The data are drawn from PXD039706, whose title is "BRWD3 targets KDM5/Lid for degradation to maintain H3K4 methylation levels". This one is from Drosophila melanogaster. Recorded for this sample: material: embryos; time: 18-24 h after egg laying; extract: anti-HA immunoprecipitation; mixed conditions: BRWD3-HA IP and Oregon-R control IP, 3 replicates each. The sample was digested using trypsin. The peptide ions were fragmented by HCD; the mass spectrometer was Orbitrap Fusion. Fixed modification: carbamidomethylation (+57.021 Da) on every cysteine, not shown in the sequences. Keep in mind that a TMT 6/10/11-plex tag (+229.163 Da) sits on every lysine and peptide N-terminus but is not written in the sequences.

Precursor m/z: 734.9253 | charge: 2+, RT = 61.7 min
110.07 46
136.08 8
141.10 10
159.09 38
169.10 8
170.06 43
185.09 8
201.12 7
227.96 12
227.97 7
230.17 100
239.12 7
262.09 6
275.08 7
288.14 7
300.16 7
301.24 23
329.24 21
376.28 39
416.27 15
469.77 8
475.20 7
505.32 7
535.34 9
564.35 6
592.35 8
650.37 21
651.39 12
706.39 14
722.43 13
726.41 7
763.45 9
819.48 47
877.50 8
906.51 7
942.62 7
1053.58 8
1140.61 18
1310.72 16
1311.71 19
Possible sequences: {"VSFSINSEK": "99%"}
Modifications: only the fixed ones; Calculated mass: 1467.8339 Da; Error: +1.5 ppm; Matched intensity: 54%; Backbone bonds with an ion: 8 of 8; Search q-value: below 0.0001; Measured neutral mass: 1467.836 Da; Stretches of unproven order: none
Peaks accounted for: 230.17 -> cleaved tag; 301.24 -> a1; 329.24 -> b1; 376.28 -> y1; 416.27 -> b2; 505.32 -> y2; 535.34 -> a3; 592.35 -> y3; 650.37 -> b4; 706.39 -> y4; 726.41 -> precursor-NH3^2+; 763.45 -> b5; 819.48 -> y5; 877.50 -> b6; 906.51 -> y6; 1053.58 -> y7; 1140.61 -> y8